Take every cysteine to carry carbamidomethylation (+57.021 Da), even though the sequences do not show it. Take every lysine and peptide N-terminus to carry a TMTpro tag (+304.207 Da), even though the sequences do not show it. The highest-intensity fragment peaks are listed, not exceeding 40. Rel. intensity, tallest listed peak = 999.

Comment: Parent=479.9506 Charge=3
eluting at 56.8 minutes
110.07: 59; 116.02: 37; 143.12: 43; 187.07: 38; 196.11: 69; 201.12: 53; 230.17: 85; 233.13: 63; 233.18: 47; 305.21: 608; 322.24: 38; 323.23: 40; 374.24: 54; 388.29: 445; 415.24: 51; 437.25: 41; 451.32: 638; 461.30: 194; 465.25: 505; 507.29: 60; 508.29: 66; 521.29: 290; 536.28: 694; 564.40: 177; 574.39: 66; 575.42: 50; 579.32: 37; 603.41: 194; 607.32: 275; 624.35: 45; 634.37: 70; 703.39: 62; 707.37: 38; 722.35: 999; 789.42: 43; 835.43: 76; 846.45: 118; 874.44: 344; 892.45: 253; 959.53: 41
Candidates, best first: unknown
Observed mass: 1436.830 Da

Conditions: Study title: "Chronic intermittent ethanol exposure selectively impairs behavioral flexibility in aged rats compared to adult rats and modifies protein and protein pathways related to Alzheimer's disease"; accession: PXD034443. Sample from Rattus norvegicus. The sample: material: hippocampus; time: aged (70 weeks old at start); tmt mix: ethanol gavage and water gavage rats; fraction: 6. The digesting enzyme was trypsin. Analysis was carried out on Q Exactive HF.